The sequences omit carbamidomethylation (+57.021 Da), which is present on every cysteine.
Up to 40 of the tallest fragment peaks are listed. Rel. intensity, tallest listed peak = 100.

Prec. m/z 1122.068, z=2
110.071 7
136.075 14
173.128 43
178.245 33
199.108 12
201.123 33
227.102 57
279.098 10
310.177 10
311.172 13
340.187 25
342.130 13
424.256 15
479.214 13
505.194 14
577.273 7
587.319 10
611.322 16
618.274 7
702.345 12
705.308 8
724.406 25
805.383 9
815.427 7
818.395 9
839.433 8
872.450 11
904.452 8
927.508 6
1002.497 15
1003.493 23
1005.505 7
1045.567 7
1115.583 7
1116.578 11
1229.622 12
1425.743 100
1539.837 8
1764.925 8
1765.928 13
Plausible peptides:
1) TVYDPEIPVNIYDLGMIYK | 99%
Elemental formula: C105H159N21O31S | Calculated mass: 2242.1232 Da | Intensity explained: 77% | From protein: DUF59 domain-containing protein (CLI71_00145, A0A0H5AYA1) | Location: 19-37 | Taxon: Prevotella intermedia | Order not fixed by the main ion series: T1-V2, Y3-D4, P5-E6, P8-V9, G15-I17, Y18-K19
What each peak is:
* 1425.743 = y12
* 227.102 = internal PE
* 173.128 = a2
* 201.123 = b2
* 340.187 = internal PEI
* 724.406 = y6
* 611.322 = y5
* 1002.497 = y8
* 424.256 = internal IPVN
* 505.194 = internal YDPE
* 136.075 = imm Y
* 311.172 = internal PVN
* 342.130 = internal DPE
* 479.214 = b4
* 1765.928 = y15 13C
* 1229.622 = y10
* 702.345 = internal PVNIYD
* 199.108 = internal PE-CO
* 310.177 = y2
* 279.098 = internal YD
* 587.319 = internal PVNIY
* 818.395 = b7
* 705.308 = b6
* 839.433 = y7
* 1764.925 = y15
* 1115.583 = y9

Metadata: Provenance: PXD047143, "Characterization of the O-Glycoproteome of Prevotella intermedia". Sample origin: Prevotella intermedia ATCC 25611 = DSM 20706. The sample: strain: ATCC 25611. Peptides were produced with trypsin as the protease. Mass spectrometer used: Orbitrap Fusion Lumos.